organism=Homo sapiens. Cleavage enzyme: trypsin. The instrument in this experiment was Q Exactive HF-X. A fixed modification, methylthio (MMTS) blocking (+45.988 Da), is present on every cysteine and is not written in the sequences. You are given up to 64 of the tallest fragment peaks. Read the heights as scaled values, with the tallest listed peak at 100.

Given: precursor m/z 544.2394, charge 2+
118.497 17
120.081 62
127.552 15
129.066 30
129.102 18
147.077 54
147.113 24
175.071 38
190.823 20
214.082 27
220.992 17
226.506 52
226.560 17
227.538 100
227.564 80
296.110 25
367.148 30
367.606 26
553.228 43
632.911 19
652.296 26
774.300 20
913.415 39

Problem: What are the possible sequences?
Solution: SSGGFVWACK
P(correct): 99%

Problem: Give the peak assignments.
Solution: [(120.081, "F immonium"), (129.102, "y1-H2O"), (147.077, "a2"), (147.113, "y1"), (175.071, "b2"), (214.082, "b3-H2O"), (296.110, "y2"), (367.148, "y3"), (553.228, "y4"), (652.296, "y5"), (913.415, "y8")]

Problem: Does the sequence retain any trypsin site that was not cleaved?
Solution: Count: 0.

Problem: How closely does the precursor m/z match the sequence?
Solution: Calculated m/z 544.2386 implies an error of +1.4 ppm.

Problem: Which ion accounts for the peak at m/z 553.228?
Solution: m/z 553.228 is due to y4, that is, the last 4 residues (WACK), charge 1+.

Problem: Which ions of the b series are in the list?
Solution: b2.